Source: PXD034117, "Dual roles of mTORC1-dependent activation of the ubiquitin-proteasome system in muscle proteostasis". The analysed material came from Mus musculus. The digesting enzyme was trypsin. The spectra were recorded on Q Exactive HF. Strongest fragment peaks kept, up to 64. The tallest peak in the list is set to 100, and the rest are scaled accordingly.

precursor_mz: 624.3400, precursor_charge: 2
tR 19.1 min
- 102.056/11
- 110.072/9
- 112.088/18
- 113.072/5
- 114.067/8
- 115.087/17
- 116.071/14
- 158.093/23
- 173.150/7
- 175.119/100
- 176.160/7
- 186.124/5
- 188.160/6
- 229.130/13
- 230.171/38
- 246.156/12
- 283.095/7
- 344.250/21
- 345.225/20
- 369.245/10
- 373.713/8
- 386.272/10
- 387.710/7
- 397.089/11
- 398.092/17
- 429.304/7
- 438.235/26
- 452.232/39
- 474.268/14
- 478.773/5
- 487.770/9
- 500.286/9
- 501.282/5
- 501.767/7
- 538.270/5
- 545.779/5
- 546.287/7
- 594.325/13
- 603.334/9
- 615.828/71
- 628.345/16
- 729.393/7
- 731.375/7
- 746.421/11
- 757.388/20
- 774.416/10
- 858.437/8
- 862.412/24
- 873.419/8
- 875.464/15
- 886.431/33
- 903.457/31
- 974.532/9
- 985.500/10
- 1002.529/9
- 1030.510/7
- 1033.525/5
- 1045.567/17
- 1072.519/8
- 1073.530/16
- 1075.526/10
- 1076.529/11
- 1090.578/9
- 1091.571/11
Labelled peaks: 175.119 [y1 +R]; 246.156 [y2 +A]; 345.225 [y3 +V]; 474.268 [y4 +E]; 731.375 [y6 +QE]; 862.412 [y7 +M]; 386.272 [b1 +(tmt)-R]; 774.416 [b4 +MQE]; 387.710 [b4²⁺]; 903.457 [b5 +E]; 452.232 [b5²⁺]; 1002.529 [b6 +V]; 501.767 [b6²⁺]; 158.093 [y1-NH3]; 229.130 [y2-NH3]; 500.286 [b2-NH3]; 628.345 [b3-NH3]; 757.388 [b4-NH3]; 886.431 [b5-NH3]; 985.500 [b6-NH3]; 746.421 [a4]; 875.464 [a5]; 974.532 [a6]; 615.828 [precursor-NH3²⁺]; 102.056 [imm. E]; 112.088 [imm. R-NH3]; 230.171 [whole tag]
Top hit: (tmt)-RMQEEVAR (prob. 0.99)
Elemental formula: C48[13C]4H91N16[15N]O16S
Bonds covered: 6 of 7
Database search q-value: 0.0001
From protein: Plectin (Plec, Q9QXS1)
Organism: Mus musculus
Precursor neutral mass: 1246.665 Da